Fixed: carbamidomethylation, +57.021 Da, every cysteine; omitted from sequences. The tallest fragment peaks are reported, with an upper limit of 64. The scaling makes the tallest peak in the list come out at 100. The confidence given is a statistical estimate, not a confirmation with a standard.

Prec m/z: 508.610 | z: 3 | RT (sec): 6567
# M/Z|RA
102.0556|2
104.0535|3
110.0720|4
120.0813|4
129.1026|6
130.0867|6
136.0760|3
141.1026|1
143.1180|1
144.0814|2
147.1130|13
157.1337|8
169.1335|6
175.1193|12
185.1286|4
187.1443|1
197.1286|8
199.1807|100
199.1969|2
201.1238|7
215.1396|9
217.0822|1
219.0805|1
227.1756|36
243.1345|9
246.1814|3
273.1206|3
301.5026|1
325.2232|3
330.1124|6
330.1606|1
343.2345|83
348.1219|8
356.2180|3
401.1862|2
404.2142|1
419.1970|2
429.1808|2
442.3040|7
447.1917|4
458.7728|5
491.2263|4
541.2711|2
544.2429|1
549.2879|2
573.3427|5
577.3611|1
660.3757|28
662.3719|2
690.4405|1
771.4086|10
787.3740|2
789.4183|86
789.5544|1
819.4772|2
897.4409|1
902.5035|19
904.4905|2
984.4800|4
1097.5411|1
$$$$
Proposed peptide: ALELLSDQLHEGAK (confidence 0.85)
Mods: none | Chemical formula: C66H110N18O23 | Calculated mass: 1522.7991 Da | Matched intensity: 11% | Bond coverage: 7 of 13 | Protein: Protein-L-isoaspartate(D-aspartate) O-methyltransferase (PCMT1, Q5F3N1) | Residues: 68-81 | Species: Gallus gallus | Peptide ends: one end was not made by the enzyme | Order not shown by the fragments: A1-L2, E3-L4, D7-L9, E11-A13
Fragment annotation: 147.1130 = y(1), 404.2142 = y(4), 541.2711 = y(5), 897.4409 = y(8), 984.4800 = y(9), 1097.5411 = y(10), 549.2879 = y(10) 2+, 185.1286 = b(2), 129.1026 = y(1)-H2O, 130.0867 = y(1)-NH3, 201.1238 = y(2)-NH3, 157.1337 = a(2), 102.0556 = immonium E, 110.0720 = immonium H

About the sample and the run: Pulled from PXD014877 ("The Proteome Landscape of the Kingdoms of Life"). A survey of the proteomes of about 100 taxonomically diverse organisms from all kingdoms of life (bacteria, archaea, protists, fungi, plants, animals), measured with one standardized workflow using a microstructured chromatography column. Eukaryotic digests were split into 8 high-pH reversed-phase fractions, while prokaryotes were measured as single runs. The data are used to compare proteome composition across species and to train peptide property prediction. Enzymatic digestion was performed using trypsin. The instrument was Q Exactive, and the fragmentation method was HCD.